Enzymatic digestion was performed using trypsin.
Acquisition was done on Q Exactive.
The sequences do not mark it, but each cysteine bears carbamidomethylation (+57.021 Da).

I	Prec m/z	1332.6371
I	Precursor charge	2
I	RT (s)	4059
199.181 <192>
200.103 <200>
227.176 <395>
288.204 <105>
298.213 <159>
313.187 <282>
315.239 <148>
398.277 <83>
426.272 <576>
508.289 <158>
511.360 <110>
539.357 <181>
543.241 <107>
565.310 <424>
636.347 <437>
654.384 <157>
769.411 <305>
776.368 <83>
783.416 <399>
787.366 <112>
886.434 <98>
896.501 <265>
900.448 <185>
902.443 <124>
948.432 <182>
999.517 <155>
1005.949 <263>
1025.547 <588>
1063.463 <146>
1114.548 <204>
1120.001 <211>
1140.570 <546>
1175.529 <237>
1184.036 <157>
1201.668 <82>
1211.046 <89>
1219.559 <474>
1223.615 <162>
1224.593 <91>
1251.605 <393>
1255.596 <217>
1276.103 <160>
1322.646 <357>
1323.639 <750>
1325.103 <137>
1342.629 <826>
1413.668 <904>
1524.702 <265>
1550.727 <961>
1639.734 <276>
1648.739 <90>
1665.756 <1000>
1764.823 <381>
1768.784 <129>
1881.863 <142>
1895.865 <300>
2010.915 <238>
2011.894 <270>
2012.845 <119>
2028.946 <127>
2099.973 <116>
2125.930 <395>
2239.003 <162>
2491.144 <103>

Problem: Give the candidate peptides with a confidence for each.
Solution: ILAQIDDMVDHASDDELFAGGYLR
Match confidence: almost certain, 99%

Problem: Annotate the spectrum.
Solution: a2 (199.181); int AQ (200.103); b2 (227.176); y2 (288.204); b3 (298.213); int LAQ (313.187); a4 (398.277); b4 (426.272); y4 (508.289); a5 (511.360); b5 (539.357); y5 (565.310); y6 (636.347); b6 (654.384); b7 (769.411); y7 (783.416); y8 (896.501); b8 (900.448); y17 2+ (948.432); b9 (999.517); y18 2+ (1005.949); y9 (1025.547); y19 2+ (1063.463); b10 (1114.548); y20 2+ (1120.001); y10 (1140.570); y21-NH3 2+ (1175.529); y21 2+ (1184.036); y22-NH3 2+ (1211.046); y22 2+ (1219.559); a11 (1223.615); b11 (1251.605); y11 (1255.596); y23 2+ (1276.103); b12 (1322.646); prec-H2O 2+ (1323.639); y12 (1342.629); y13 (1413.668); b14 (1524.702); y14 (1550.727); b15 (1639.734); y15-NH3 (1648.739); y15 (1665.756); y16 (1764.823); b16 (1768.784); b17 (1881.863); y17 (1895.865); b18-NH3 (2011.894); b19 (2099.973); y19 (2125.930); y20 (2239.003)

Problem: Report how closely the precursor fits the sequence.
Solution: With a calculated m/z of 1332.6341, the error comes to +2.2 ppm.

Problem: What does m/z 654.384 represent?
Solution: The peak at m/z 654.384 is b6: the first 6 residues (ILAQID), charge 1+.

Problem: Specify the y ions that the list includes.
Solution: y2, y4, y5, y6, y7, y8, y9, y10, y11, y12, y13, y14, y15, y16, y17, y18, y19, y20, y21, y22 and y23.